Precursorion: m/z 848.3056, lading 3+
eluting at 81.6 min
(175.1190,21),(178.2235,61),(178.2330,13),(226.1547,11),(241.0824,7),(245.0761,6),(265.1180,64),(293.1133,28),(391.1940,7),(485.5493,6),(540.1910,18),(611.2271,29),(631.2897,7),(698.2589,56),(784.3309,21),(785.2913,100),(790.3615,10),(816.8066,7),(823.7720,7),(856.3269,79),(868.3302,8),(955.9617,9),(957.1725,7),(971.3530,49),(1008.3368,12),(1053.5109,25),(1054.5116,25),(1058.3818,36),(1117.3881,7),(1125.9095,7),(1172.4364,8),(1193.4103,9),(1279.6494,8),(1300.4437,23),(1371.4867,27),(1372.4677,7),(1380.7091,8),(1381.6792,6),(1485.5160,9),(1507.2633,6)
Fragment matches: y1 = 175.1190, y3 = 391.1940, y4 = 540.1910, y5 = 611.2271, y6 = 698.2589, y7 = 785.2913, y8 = 856.3269, y9 = 971.3530, y10 = 1058.3818, y11 = 1172.4364, y21++ = 1125.9095, b2 = 293.1133, b7 = 868.3302, b11 = 1300.4437, b12 = 1371.4867, b13 = 1485.5160, y21-NH3++ = 1117.3881, a2 = 265.1180
Candidates:
1. YESYGMHSDDDANSDASSAC(+45.99)SER (prob. 99%)
Modifications: methylthio (MMTS) blocking on C20
Molecular formula: C98H143N29O45S3
Error: -0.2 ppm
Bond coverage: 13 of 22
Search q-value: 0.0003
From protein: CLIP-associating protein 2 (Clasp2, Q8BRT1)
Organism: Mus musculus
Observed mass: 2541.895 Da

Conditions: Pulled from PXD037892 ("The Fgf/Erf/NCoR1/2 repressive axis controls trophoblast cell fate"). Sample origin: Mus musculus. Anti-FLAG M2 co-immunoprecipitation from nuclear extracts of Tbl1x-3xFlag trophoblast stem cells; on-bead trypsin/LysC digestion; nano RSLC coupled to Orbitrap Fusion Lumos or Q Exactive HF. Recorded for this sample: strain: TSGFP trophoblast stem cell line; material: trophoblast stem cells; genotype: Tbl1x-3xFlag overexpression; treatment: PD0325901; dose: 3 µM; extract: anti-FLAG co-immunoprecipitation of nuclear extract, on-bead digest; method: Orbitrap Fusion Lumos. The proteins had been digested by trypsin. Fragmentation by HCD.